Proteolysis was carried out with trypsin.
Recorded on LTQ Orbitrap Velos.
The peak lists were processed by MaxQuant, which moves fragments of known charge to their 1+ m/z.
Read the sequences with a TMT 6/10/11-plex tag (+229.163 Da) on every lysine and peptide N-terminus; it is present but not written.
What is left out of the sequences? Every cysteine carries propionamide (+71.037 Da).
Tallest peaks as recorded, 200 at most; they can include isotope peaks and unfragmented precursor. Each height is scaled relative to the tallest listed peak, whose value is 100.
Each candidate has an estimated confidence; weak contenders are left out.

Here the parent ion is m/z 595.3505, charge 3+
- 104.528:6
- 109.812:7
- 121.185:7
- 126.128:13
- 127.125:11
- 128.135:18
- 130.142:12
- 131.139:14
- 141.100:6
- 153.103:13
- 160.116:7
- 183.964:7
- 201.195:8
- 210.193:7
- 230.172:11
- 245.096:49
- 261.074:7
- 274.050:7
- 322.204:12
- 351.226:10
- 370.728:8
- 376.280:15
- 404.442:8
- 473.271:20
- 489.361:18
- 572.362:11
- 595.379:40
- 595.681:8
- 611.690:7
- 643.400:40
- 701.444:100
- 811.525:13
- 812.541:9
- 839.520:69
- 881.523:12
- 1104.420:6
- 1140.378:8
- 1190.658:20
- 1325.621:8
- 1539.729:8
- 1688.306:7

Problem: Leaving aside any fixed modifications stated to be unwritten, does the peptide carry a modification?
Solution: Yes, as follows: oxidation on M8.

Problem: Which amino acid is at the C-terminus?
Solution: Lysine, symbol K.

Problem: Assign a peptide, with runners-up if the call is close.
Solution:
- LQTAPVPM(+15.99)PDLK	99%

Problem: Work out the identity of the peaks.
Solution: {"126.128": "tag reporter", "127.125": "tag reporter", "128.135": "tag reporter", "130.142": "tag reporter", "131.139": "tag reporter", "230.172": "cleaved tag", "245.096": "int(PM(+15.99))", "351.226": "y4++", "376.280": "y1", "473.271": "y6++", "489.361": "y2", "572.362": "b3", "643.400": "b4", "701.444": "y4", "811.525": "a6", "839.520": "b6"}